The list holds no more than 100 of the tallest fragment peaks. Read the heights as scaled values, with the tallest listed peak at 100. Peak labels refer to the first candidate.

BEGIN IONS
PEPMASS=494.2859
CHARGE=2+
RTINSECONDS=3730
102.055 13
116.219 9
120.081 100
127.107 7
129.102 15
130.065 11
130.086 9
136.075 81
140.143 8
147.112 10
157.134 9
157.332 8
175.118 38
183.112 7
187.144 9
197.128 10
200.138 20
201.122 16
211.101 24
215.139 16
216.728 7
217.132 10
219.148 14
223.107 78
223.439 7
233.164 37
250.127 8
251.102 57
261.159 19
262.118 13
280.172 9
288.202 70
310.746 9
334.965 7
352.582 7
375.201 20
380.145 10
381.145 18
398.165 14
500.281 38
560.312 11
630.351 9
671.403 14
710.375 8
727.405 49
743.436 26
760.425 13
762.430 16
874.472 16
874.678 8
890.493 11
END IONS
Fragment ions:
175.118,y1+ +R
288.202,y2+ +I
500.281,y4+ +PD
727.405,y6+ +NI
874.472,y7+ +F
261.159,b2+ +LF
375.201,b3+ +N
710.375,y6-NH3+
233.164,a2+
120.081,imm. F
What it could be:
1. LFNIPDIR (prob. 99%)
PTMs: none | Chemical formula: C46H74N12O12 | Mass error: +2.4 ppm | Intensity explained: 37% | Backbone bonds with an ion: 6 of 7 | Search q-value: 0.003 | Stretches of unproven order: P5-D6

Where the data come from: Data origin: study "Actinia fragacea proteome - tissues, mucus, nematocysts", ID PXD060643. Sample from Actinia fragacea. Experimental condition: material: nematocysts; extract: SDT buffer protein extract, trypsin digest. The protease here was trypsin. Measurements were performed with Q Exactive HF as the instrument.